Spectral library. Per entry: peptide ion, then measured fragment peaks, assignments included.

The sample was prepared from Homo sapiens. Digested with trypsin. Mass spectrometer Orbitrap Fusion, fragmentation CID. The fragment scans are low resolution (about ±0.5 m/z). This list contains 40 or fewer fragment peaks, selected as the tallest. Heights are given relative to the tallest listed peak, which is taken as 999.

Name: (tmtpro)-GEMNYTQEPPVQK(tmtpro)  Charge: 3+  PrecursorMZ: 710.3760
294.11 25
422.34 27
436.91 999 y5(2+)
437.85 46
451.30 104 y1
492.06 33
501.10 49
556.09 33
565.41 44 y7(2+)
579.42 101 y2
580.38 29 y2 isotope
620.64 26
629.31 144 b8(2+)
629.98 113
659.51 26
678.42 30 y3
688.98 40
692.01 25
692.99 23
696.42 65
697.40 27
698.68 44
702.12 23
724.49 58
773.93 52
775.82 93 b11(2+)
776.66 46
839.63 37
840.52 25
872.61 161 y5
873.60 68 y5 isotope
899.43 33 b5
1000.47 34 b6
1001.58 29
1002.60 36
1128.63 33 b7
1257.61 324 b8
1258.60 159 b8 isotope
1259.60 66
1260.62 26
Confidence: 99%